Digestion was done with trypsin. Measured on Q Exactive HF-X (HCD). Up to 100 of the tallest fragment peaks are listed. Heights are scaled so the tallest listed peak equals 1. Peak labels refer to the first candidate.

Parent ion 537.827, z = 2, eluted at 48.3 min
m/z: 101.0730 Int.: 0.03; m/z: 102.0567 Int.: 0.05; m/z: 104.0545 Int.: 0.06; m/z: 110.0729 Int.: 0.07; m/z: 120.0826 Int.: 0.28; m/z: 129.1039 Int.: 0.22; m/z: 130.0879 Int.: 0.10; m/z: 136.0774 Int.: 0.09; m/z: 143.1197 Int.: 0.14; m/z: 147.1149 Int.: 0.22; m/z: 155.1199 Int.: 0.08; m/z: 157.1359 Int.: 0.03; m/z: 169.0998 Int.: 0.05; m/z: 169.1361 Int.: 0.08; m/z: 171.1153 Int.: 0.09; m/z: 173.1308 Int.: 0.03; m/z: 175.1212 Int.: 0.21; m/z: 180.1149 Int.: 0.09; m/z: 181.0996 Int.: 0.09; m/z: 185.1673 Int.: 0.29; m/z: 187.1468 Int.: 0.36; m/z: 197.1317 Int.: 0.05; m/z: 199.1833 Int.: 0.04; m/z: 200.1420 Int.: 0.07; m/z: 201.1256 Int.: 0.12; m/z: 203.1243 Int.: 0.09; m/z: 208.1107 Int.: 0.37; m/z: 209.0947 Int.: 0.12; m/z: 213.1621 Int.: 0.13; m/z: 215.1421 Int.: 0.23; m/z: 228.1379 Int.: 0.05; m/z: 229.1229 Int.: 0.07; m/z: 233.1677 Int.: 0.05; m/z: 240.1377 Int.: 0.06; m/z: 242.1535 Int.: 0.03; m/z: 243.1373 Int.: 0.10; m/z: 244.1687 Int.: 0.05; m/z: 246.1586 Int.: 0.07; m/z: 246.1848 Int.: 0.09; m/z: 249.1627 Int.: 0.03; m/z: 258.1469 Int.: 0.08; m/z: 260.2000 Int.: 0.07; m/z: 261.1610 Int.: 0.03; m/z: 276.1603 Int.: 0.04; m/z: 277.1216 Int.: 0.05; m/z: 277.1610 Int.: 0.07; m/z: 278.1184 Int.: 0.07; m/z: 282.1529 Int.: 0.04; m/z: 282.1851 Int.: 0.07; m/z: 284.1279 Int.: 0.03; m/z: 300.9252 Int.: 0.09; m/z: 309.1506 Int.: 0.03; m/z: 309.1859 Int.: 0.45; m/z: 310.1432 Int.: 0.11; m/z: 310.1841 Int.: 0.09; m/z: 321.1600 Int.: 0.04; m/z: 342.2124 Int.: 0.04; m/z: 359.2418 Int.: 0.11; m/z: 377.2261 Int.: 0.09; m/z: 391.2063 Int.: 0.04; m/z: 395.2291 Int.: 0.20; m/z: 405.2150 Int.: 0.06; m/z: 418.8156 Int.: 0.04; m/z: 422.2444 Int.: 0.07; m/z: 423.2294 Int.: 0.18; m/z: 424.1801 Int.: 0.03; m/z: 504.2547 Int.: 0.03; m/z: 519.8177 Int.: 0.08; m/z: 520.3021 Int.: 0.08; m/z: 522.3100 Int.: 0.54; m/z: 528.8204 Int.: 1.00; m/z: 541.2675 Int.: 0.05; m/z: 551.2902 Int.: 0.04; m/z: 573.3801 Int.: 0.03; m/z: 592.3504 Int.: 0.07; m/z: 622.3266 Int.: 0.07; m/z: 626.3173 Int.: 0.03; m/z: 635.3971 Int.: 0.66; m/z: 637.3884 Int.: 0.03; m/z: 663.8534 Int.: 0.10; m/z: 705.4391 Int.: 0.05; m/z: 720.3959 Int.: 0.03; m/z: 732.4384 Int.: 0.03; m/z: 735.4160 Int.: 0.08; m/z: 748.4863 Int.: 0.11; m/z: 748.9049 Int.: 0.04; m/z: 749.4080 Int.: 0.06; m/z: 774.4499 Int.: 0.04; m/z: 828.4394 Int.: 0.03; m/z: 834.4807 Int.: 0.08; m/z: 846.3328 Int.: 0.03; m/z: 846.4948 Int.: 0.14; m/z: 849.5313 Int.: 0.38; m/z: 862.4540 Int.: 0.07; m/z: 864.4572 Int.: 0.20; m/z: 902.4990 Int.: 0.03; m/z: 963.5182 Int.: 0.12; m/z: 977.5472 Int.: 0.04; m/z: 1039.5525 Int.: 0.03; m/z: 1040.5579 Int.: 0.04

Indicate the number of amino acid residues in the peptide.
Residue count: 9.

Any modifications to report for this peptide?
No.

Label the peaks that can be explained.
101.0730 = a_1; 136.0774 = Y immonium; 175.1212 = y_1; 208.1107 = b_2-18; 209.0947 = b_2-17; 246.1586 = y_2; 310.1432 = b_3-17; 342.2124 = y_3-17; 359.2418 = y_3; 422.2444 = b_4-18; 423.2294 = b_4-17; 522.3100 = y_4; 528.8204 = precursor-18^2+; 635.3971 = y_5; 748.4863 = y_6; 849.5313 = y_7

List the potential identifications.
QPTIIYLAR - firm, 99%
Looks chimeric with: IVELAEGFAK, charge 2, m/z 538.81; its peaks: 147.1149 = y_1; 213.1621 = b_2; 551.2902 = y_5; 622.3266 = y_6; 735.4160 = y_7; 864.4572 = y_8